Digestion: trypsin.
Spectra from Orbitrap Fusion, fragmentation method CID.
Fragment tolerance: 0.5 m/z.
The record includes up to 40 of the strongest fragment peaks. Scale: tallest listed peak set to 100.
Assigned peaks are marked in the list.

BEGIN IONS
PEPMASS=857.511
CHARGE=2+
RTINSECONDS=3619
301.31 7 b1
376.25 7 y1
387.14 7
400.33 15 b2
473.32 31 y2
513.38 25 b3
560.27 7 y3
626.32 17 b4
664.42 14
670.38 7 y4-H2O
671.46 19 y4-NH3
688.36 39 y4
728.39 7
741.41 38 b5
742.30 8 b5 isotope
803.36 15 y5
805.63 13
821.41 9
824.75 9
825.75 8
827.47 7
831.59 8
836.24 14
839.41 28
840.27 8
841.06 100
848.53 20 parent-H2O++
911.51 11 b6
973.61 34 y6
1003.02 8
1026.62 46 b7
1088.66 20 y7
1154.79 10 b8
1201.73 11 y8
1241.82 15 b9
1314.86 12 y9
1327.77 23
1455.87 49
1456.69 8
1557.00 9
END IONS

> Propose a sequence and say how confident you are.
(+229.16)-AVLIDK(+42.01)DQSPK(+229.16) (99%)

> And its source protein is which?
3-hydroxyisobutyryl-CoA hydrolase, mitochondrial (HIBCH, Q6NVY1), residues 348 to 358.

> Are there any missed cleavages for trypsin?
None.